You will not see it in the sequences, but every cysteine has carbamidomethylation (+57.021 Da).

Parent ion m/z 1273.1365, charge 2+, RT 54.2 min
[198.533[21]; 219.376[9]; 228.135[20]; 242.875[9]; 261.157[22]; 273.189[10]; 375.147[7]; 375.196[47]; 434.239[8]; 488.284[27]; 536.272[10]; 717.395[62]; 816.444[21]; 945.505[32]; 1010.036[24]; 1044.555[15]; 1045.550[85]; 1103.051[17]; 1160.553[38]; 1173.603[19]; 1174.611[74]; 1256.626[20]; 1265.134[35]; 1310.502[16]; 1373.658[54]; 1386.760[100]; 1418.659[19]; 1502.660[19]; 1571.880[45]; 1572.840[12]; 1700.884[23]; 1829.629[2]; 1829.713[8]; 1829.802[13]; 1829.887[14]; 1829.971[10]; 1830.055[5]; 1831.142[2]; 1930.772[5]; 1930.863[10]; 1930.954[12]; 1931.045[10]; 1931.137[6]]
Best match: VQDDASTEEGKIVEVEVTQLNNK
Estimated confidence: 0.90
Matched intensity: 26%; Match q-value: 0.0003; Organism: Sordaria macrospora; Neutral mass: 2544.258 Da
Fragment annotation: {"228.135": "b(2)+", "261.157": "y(2)+", "375.196": "y(3)+", "488.284": "y(4)+", "717.395": "y(6)+", "816.444": "y(7)+", "945.505": "y(8)+", "1044.555": "y(9)+", "1173.603": "y(10)+"}

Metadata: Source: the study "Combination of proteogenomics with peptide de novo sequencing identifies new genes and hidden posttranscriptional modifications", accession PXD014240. This one is from Sordaria macrospora. Experimental condition: strain: R19027 (wild type); genotype: wild type; genome: PRJNA391581; material: mycelium; time: 7 days; medium: BMM liquid medium; method: trypsin digestion, pH 8. For digestion, trypsin was used.